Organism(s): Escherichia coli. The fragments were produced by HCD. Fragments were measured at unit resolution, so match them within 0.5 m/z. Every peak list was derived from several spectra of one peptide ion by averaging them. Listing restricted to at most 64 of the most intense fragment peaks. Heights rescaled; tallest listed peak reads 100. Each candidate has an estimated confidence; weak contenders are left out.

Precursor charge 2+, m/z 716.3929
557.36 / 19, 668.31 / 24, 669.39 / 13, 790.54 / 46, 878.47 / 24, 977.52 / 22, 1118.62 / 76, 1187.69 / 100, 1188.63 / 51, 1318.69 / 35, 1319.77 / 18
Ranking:
1) LAEDDVNLPAQL(+6)K (0.60)
Labelled peaks: {"y(10)": 1118.62, "y(12)": 1318.69, "y(12) M+1": 1319.77}